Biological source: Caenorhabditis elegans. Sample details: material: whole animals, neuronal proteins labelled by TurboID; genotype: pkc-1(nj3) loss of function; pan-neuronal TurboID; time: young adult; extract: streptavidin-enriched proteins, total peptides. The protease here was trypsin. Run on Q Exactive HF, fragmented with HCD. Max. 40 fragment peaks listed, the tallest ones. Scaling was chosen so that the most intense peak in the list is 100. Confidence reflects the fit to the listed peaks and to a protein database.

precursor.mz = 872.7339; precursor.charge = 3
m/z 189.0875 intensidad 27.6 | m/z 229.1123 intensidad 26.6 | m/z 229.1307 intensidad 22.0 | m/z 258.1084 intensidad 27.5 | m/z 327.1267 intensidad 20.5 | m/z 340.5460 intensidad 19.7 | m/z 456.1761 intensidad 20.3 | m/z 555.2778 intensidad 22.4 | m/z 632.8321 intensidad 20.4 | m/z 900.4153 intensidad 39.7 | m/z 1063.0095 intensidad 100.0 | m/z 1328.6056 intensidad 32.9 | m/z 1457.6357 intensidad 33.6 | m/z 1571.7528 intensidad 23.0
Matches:
* TSSSEPVEQTLEEADITEETHQR (possible, 60%)
Matched peaks:
m/z 189.0875 intensidad 27.6 b2 | m/z 229.1123 intensidad 26.6 ? | m/z 229.1307 intensidad 22.0 ? | m/z 258.1084 intensidad 27.5 b3-18 | m/z 327.1267 intensidad 20.5 ? | m/z 340.5460 intensidad 19.7 ? | m/z 456.1761 intensidad 20.3 ? | m/z 555.2778 intensidad 22.4 int(PVEQT) | m/z 632.8321 intensidad 20.4 ? | m/z 900.4153 intensidad 39.7 y7 | m/z 1063.0095 intensidad 100.0 y18^2+ | m/z 1328.6056 intensidad 32.9 y11 | m/z 1457.6357 intensidad 33.6 y12 | m/z 1571.7528 intensidad 23.0 ?